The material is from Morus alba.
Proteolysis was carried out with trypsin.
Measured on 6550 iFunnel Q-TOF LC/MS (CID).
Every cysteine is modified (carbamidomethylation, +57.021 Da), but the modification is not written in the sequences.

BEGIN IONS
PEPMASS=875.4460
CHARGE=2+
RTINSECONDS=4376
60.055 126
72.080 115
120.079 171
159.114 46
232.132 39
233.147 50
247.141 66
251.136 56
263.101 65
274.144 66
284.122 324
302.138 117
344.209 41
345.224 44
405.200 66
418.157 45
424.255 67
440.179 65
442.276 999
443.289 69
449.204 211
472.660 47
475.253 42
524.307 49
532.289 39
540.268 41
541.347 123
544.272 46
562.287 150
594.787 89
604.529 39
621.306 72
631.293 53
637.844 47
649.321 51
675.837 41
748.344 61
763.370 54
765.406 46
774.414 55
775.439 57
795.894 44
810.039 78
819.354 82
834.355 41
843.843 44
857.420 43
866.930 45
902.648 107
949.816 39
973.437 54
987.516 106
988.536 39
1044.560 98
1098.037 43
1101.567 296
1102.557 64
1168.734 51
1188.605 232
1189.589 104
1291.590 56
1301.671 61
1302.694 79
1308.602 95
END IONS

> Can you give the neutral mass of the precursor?
1748.877 Da = 2 × (m/z − 1.00728).

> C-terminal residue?
Arginine, symbol R.

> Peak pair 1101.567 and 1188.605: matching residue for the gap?
The gap amounts to 87.038; the matching residue is serine (S) at residue mass 87.032.

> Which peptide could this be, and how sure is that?
DSVFLSGGPDYAVPLGR
Posterior probability: 99%

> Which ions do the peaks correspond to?
imm V at 72.080, imm F at 120.079, a3 at 274.144, b3-H2O at 284.122, b3 at 302.138, y3 at 345.224, y4 at 442.276, b4 at 449.204, y5 at 541.347, b5-H2O at 544.272, b5 at 562.287, b6 at 649.321, b8 at 763.370, y15-H2O^2+ at 765.406, y15^2+ at 774.414, y7 at 775.439, precursor-NH3^2+ at 866.930, y9 at 987.516, y10 at 1044.560, y11 at 1101.567, y12 at 1188.605, y13 at 1301.671, b13 at 1308.602